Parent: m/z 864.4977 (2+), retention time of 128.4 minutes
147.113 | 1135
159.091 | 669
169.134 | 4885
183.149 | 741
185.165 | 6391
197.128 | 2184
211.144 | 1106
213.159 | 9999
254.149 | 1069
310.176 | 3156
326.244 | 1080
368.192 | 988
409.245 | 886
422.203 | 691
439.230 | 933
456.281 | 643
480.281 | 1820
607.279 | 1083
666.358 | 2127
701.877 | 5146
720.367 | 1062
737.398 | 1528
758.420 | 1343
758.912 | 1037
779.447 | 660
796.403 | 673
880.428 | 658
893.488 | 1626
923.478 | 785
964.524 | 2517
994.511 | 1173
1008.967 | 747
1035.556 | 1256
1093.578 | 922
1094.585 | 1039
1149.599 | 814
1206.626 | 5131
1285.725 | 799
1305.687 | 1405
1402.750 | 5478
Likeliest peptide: VILPVGNAANIWAVYK [very strong]
PTMs: none; Chemical formula: C83H130N20O20; Calculated monoisotopic mass: 1726.9770 Da; Mass error: +2.2 ppm; Matched intensity: 83%; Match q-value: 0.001; Order taken from the database: V1-I2
Peaks accounted for: {"147.113": "y1+", "310.176": "y2+", "409.245": "y3+", "480.281": "y4+", "666.358": "y5+", "779.447": "y6+", "893.488": "y7+", "964.524": "y8+", "1035.556": "y9+", "1149.599": "y10+", "1206.626": "y11+", "1305.687": "y12+", "1402.750": "y13+", "701.877": "y13++", "758.420": "y14++", "213.159": "b2+", "326.244": "b3+", "185.165": "a2+", "169.134": "internal PV-CO", "183.149": "internal LP-CO", "197.128": "internal PV", "211.144": "internal LP", "254.149": "internal PVG", "368.192": "internal PVGN", "439.230": "internal PVGNA", "159.091": "imm(W)"}

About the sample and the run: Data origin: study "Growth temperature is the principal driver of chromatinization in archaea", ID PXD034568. Sample conditions: organism: Methanomassiliicoccus luminyensis; strain: DSM 25720; material: cells; extract: whole cell extract; time: 10 days growth. The protein sample was treated with trypsin for digestion. Mass spectrometer Q Exactive, fragmentation HCD.